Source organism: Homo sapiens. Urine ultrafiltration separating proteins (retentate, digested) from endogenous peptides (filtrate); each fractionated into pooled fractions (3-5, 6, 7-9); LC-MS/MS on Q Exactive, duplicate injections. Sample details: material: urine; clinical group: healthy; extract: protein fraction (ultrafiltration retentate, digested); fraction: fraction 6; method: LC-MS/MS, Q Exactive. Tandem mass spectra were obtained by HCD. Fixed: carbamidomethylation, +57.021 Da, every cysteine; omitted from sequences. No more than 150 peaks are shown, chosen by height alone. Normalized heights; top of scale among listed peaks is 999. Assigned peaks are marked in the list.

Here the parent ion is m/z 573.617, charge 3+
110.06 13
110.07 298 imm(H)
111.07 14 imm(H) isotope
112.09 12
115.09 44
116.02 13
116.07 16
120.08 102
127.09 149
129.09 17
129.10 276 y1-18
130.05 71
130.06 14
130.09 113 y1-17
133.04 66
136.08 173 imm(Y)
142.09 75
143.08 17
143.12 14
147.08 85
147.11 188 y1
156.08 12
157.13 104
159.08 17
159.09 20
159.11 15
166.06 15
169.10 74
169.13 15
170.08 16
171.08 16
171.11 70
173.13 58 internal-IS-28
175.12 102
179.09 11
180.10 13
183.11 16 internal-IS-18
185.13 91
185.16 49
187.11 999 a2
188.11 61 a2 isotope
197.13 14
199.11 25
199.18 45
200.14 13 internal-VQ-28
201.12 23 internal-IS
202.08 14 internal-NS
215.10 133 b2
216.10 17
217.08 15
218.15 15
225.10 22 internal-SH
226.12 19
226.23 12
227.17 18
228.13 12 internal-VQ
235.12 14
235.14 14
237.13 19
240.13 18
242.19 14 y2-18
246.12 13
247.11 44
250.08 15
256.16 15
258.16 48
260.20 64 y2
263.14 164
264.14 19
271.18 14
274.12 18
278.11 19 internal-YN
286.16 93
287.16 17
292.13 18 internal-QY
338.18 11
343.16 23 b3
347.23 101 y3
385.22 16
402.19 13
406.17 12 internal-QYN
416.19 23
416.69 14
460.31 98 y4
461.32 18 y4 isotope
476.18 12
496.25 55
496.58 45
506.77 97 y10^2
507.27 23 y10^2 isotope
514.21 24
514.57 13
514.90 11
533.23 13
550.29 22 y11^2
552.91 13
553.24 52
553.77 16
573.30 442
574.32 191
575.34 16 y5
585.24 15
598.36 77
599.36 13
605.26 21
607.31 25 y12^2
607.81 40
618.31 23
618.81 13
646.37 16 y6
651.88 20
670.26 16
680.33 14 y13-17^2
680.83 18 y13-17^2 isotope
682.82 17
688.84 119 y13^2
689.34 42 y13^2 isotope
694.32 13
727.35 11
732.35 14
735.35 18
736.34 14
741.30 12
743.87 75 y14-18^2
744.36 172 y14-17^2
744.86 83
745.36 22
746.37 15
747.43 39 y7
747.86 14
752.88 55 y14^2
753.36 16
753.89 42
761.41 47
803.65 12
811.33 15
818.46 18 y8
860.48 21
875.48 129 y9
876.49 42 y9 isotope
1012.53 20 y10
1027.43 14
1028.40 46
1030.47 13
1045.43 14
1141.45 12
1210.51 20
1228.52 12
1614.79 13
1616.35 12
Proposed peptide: DVQYNSHGATADISLK
Reliability: 0.99
PTMs: none | Formula: C73H115N21O27 | Bond coverage: 14 of 15 | Species: Homo sapiens | Order not shown by the fragments: D1-V2